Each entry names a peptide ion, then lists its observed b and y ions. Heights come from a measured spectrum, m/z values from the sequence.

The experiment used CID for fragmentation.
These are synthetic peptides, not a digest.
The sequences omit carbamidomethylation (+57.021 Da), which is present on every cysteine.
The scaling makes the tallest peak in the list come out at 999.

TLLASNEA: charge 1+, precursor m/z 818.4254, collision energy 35
328.223	50	b3+
333.140	20	y3+
399.260	100	b4+
420.173	90	y4+
486.292	100	b5+
491.210	190	y5+
600.335	140	b6+
604.294	370	y6+
729.378	999	b7+

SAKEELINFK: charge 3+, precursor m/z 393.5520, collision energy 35
147.113	86	y1+
159.076	86	b2+
204.616	34	y3++
261.158	362	y4++
273.132	103	b5++
287.171	34	b3+
294.181	121	y2+
317.700	138	y5++
329.674	327	b6++
382.221	241	y6++
386.216	121	b7++
408.224	861	y3+
416.214	52	b4+
443.237	34	b8++
446.742	52	y7++
510.790	500	y8++
516.772	52	b9++
521.308	999	y4+
545.257	431	b5+
546.308	241	y9++
634.392	86	y5+
658.341	551	b6+

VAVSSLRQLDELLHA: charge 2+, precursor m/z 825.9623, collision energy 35
340.198	60	y3+
453.282	50	y4+
535.304	30	b10++
557.329	10	b6+
582.325	210	y5+
599.825	150	b11++
647.859	40	y11++
656.367	100	b12++
691.375	40	y12++
697.352	50	y6+
712.909	40	b13++
713.430	60	b7+
740.910	30	y13++
776.428	50	y14++
781.438	929	b14++
810.436	20	y7+
841.489	20	b8+
938.494	20	y8+
954.573	80	b9+
1069.600	579	b10+
1094.595	20	y9+
1198.643	190	b11+
1207.679	10	y10+
1294.711	20	y11+
1311.727	260	b12+
1381.743	20	y12+
1424.811	999	b13+

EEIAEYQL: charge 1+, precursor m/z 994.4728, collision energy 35
372.177	50	b3+
423.224	130	y3+
443.214	50	b4+
552.266	80	y4+
572.256	280	b5+
623.304	140	y5+
735.320	859	b6+
736.388	210	y6+
863.378	999	b7+
865.430	10	y7+

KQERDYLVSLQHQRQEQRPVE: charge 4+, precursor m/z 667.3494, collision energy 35
329.169	20	b5++
410.701	20	b6++
411.559	10	b10+++
436.225	30	y10+++
467.243	140	b7++
516.777	100	b8++
521.275	30	y8++
542.305	40	b4+
545.617	130	y13+++
560.293	40	b9++
578.640	90	y14+++
585.305	50	y9++
594.652	40	b14+++
616.835	80	b10++
628.341	70	y5+
637.338	20	b15+++
653.834	90	y10++
657.331	20	b5+
680.865	90	b11++
709.031	50	y17+++
717.863	150	y11++
723.038	10	b17+++
749.394	40	b12++
757.384	20	y6+
761.065	60	y18+++
774.406	180	y12++
804.079	220	y19+++
813.423	20	b13++
817.922	809	y13++
820.395	40	b6+
840.446	130	b20+++
846.765	999	y20+++
867.456	400	y14++
885.442	10	y7+
923.998	50	y15++
933.479	50	b7+
1005.529	80	y16++
1032.547	30	b8+